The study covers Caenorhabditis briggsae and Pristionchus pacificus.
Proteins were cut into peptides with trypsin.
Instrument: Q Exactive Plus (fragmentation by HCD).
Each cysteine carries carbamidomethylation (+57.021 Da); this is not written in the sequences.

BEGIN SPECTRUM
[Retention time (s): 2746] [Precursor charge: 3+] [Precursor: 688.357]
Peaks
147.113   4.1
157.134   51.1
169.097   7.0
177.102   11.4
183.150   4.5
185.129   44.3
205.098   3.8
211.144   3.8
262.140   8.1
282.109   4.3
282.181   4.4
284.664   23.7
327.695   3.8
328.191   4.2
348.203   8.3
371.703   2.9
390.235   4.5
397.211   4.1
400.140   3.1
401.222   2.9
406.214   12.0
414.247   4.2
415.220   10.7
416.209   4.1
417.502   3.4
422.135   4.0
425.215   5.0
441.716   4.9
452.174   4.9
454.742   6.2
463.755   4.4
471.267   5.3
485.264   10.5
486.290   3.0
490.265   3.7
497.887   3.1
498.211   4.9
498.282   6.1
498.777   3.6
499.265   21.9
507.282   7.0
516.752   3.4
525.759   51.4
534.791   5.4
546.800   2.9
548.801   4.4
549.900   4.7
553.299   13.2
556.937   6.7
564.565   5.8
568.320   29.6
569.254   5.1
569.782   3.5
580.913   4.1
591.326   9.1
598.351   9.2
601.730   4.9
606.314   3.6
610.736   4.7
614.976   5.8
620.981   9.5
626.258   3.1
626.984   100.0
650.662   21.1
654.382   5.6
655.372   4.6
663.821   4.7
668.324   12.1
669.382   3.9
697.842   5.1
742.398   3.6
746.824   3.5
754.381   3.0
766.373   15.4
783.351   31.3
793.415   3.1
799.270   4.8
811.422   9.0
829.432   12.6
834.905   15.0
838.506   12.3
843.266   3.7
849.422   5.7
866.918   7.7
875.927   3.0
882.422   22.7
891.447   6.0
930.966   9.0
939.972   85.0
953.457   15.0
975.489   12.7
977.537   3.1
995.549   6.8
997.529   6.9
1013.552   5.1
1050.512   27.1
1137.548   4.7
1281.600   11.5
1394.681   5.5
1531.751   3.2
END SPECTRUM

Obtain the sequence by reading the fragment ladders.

At charge 3+, a precursor m/z of 688.357 gives a neutral mass of 2062.049 Da.

y-ion series, C-terminus onward, starting at 19.018 (water plus a proton):
y1 147.113: +128.095 = K
y2 262.140: +115.027 = D
y3 390.235: +128.095 = K
y4 553.299: +163.064 = Y
y5 668.324: +115.025 = D
y6 783.351: +115.027 = D
y7 882.422: +99.071 = V
y8 953.457: +71.035 = A
y9 1050.512: +97.055 = P
y10 1137.548: +87.036 = S
y12 1281.600: +144.052 = a mass that would fit G + S
y13 1394.681: +113.081 = L/I
y14 1531.751: +137.070 = H
From the last y ion to the whole peptide (MH+): 531.31 = a stretch of undetermined residues

Reading from the N-terminal end, the b series starts at a proton (1.007):
b2 185.129: +184.122 = a mass that would fit A + L/I
b3 282.181: +97.052 = P
b ion 669.382: +387.201 = a stretch of undetermined residues
b ion 1013.552: +344.170 = a stretch of undetermined residues

The complement of y 1531.751 lies 250.13 from b 282.181: a mass that would fit H + L/I

These singly charged ions give only part of the sequence: [184.122]P[250.13]HL[144.052]SPAVDDYKDK. L is written for L/I.

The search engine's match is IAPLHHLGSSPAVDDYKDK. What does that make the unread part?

The gap of 184.122 is IA, calculated 184.121.
The gap of 250.13 is LH, calculated 250.143.
The gap of 144.052 is GS, calculated 144.053.
Its calculated mass is 2062.048 Da, and the precursor gives 2062.049.

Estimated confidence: confident, 99%
Peak identities: y(1) 147.113; y(2) 262.140; y(3) 390.235; y(4) 553.299; y(5) 668.324; y(6) 783.351; y(7) 882.422; y(7)^2 441.716; y(8) 953.457; y(9) 1050.512; y(9)^2 525.759; y(10) 1137.548; y(12) 1281.600; y(13) 1394.681; y(13)^2 697.842; y(14) 1531.751; y(14)^2 766.373; y(15)^2 834.905; y(16)^2 891.447; y(17)^2 939.972; y(17)^3 626.984; y(18)^2 975.489; y(18)^3 650.662; b(2) 185.129; b(3) 282.181; b(6) 669.382; b(10) 1013.552; b(10)^2 507.282; b(12)^2 591.326; y(9)-18^2 516.752; y(17)-18^2 930.966; b(10)-18 995.549; b(11)-18^2 546.800; a(2) 157.134; int(AP) 169.097; int(PL-28) 183.150; int(PL) 211.144; int(PLH) 348.203; int(PLHH) 485.264; int(PLHHLG) 655.372